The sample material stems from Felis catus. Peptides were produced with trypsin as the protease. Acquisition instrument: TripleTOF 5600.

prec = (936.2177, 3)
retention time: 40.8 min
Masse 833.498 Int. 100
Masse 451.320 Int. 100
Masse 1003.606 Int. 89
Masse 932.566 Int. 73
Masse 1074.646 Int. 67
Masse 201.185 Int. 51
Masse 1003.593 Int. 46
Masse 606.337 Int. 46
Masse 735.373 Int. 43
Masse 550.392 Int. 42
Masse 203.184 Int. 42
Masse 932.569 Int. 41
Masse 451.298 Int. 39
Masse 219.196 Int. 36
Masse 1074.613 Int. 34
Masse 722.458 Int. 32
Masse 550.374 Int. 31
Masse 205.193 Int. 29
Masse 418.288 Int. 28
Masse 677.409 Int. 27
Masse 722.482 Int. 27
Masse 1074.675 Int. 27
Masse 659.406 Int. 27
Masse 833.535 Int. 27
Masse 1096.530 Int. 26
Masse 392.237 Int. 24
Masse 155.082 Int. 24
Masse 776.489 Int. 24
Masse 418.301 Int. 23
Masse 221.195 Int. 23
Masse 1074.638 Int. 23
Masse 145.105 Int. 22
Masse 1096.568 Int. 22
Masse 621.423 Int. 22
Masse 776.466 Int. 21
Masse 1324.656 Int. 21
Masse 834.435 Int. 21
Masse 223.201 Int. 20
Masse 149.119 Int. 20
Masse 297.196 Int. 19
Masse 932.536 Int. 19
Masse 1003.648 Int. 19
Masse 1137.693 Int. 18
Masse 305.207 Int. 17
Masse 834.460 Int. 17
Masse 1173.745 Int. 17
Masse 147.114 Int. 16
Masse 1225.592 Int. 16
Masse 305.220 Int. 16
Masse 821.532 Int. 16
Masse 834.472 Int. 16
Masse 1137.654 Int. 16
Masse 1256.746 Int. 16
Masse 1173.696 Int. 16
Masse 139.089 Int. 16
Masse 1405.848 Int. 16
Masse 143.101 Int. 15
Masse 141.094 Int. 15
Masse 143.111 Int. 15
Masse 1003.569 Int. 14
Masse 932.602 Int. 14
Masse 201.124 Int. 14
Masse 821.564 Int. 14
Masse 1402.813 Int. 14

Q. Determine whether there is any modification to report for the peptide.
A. Reportable modification: yes; an iTRAQ 8-plex tag on the N-terminus and an iTRAQ 8-plex tag on K24.

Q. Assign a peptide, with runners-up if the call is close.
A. [+304.2054]-LTGTVGVAAVTAGPGLTNTVTAVK[+304.2054], probability 0.99

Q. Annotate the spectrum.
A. b(1) (418.301) | y(1) (451.320) | y(2) (550.392) | y(3) (621.423) | b(4)-18 (659.406) | b(4) (677.409) | y(4) (722.482) | b(5) (776.489) | y(5) (821.532) | b(6) (833.498) | b(7) (932.569) | b(8) (1003.606) | b(9) (1074.646) | y(8) (1137.693) | b(10) (1173.696) | b(11)-18 (1256.746) | b(13) (1402.813)

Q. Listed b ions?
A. b1, b4, b5, b6, b7, b8, b9, b10 and b13.

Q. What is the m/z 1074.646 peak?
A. m/z 1074.646 is b(9): the first 9 residues (LTGTVGVAA), charge 1+.

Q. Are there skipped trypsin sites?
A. No.